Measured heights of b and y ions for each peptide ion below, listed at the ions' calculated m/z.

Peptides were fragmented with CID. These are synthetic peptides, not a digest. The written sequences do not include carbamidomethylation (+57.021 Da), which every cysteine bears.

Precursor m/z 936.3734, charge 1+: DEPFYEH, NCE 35
285.119=1 y2,
448.183=9 y3,
489.198=3 b4,
595.251=3 y4,
652.261=10 b5,
692.304=100 y5,
781.304=25 b6,
821.346=21 y6

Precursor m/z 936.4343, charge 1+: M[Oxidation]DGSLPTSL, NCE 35
320.182=5 y3,
407.123=3 b4,
417.234=100 y4,
520.207=26 b5,
530.318=14 y5,
617.350=2 y6,
674.372=4 y7,
718.308=9 b7,
805.340=13 b8

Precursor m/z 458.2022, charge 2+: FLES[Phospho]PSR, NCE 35
175.119=23 y1,
261.160=100 b2,
262.151=18 y2,
328.126=17 y5++,
359.204=42 y3,
384.668=15 y6++,
390.202=27 b3,
526.202=25 y4,
557.201=53 b4,
654.253=26 b5,
655.245=67 y5,
741.286=6 b6,
768.329=20 y6

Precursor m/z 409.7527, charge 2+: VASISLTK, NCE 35
147.113=1 y1,
171.113=30 b2,
248.160=2 y2,
258.145=3 b3,
324.700=19 y6++,
361.245=2 y3,
371.229=1 b4,
448.277=8 y4,
561.361=6 y5,
648.393=100 y6,
719.430=12 y7

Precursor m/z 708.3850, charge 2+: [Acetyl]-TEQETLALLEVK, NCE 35
246.181=17 y2,
273.108=2 b2,
375.224=66 y3,
401.167=6 b3,
488.308=100 y4,
530.209=25 b4,
572.335=19 y10++,
601.392=57 y5,
631.257=22 b5,
636.856=16 y11++,
672.429=92 y6,
744.341=24 b6,
785.513=29 y7,
815.378=76 b7,
886.561=45 y8,
928.462=77 b8,
1015.603=21 y9,
1041.546=94 b9,
1143.662=6 y10,
1170.589=19 b10,
1269.657=30 b11

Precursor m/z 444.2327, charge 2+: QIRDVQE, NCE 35
148.060=67 y1,
242.150=10 b2,
276.119=22 y2,
306.677=9 b5++,
370.706=100 b6++,
375.187=5 y3,
380.203=3 y6++,
398.251=4 b3,
490.214=3 y4,
513.278=4 b4,
612.346=34 b5,
646.315=25 y5,
740.405=70 b6

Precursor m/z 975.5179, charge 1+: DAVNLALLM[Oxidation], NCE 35
279.137=1 y2,
392.221=5 y3,
463.258=7 y4,
513.267=2 b5,
576.343=4 y5,
584.304=19 b6,
690.385=10 y6,
697.388=51 b7,
789.454=7 y7,
810.472=100 b8

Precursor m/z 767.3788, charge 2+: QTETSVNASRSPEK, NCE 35
373.208=20 y3,
460.204=40 b4,
494.265=40 y9++,
588.304=40 y11++,
652.826=40 y12++,
694.326=80 b13++,
703.373=80 y6,
760.347=40 b7,
888.453=100 y8,
987.522=40 y9,
1074.517=60 b10,
1161.549=20 b11,
1175.601=40 y11

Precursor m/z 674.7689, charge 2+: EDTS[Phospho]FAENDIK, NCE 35
245.077=5 b2,
260.197=23 y2,
309.658=2 y5++,
345.177=1 y6++,
346.124=4 b3,
375.224=18 y3,
418.711=9 y7++,
489.267=75 y4,
502.210=3 y8++,
513.123=1 b4,
552.734=28 y9++,
610.248=5 y10++,
618.309=81 y5,
660.191=7 b5,
689.346=100 y6,
731.228=5 b6,
836.415=22 y7,
860.271=5 b7,
974.314=5 b8,
1003.413=12 y8,
1089.341=13 b9,
1104.461=10 y9,
1202.425=5 b10,
1219.488=2 y10

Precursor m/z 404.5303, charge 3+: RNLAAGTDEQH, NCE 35
228.140=50 b4++,
263.658=17 b5++,
292.169=33 b6++,
342.693=33 b7++,
343.641=17 y6++,
384.235=83 b3,
455.272=100 b4,
471.220=33 y9++,
526.310=50 b5,
528.205=33 y4

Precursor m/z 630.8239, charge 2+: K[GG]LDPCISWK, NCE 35
333.192=7 y2,
356.229=29 b2,
420.224=27 y3,
421.215=6 b6++,
453.213=7 y7++,
471.256=68 b3,
533.308=5 y4,
693.339=2 y5,
728.340=3 b5,
790.392=100 y6,
841.424=21 b6,
905.419=76 y7,
928.456=8 b7,
1018.503=5 y8,
1114.535=7 b8

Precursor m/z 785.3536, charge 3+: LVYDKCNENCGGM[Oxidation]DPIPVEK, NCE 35
276.155=4 y2,
341.710=8 y6++,
375.224=2 y3,
376.223=3 b3,
390.191=2 b6++,
399.224=3 y7++,
472.277=67 y4,
491.250=6 b4,
501.252=4 y9++,
511.734=2 b8++,
529.763=6 y10++,
568.756=2 b9++,
585.361=3 y5,
609.778=7 y11++,
619.345=4 b5,
648.771=11 b10++,
666.800=10 y12++,
677.282=2 b11++,
682.413=24 y6,
705.792=4 b12++,
731.321=17 y13++,
779.376=2 b6,
797.440=7 y7,
836.824=22 b14++,
868.358=3 y15++,
885.350=4 b15++,
893.419=4 b7,
932.405=11 y16++,
941.892=64 b16++,
944.476=6 y8,
989.919=8 y17++,
990.418=13 b17++,
1001.497=6 y9,
1022.461=10 b8,
1039.953=7 b18++,
1058.519=14 y10,
1071.450=100 y18++,
1104.474=19 b19++,
1120.985=3 y19++,
1136.504=6 b9,
1218.549=2 y11,
1296.535=3 b10,
1332.592=2 y12,
1353.556=1 b11,
1461.635=1 y13,
1557.613=1 b13

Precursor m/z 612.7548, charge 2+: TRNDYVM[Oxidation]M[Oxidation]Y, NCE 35
182.081=2 y1,
258.156=3 b2,
329.117=47 y2,
372.199=3 b3,
375.182=9 b6++,
448.700=11 b7++,
476.152=93 y3,
487.226=16 b4,
522.218=81 b8++,
575.220=33 y4,
650.289=38 b5,
738.284=9 y5,
749.358=100 b6,
853.311=2 y6,
896.393=82 b7,
967.354=8 y7,
1043.428=8 b8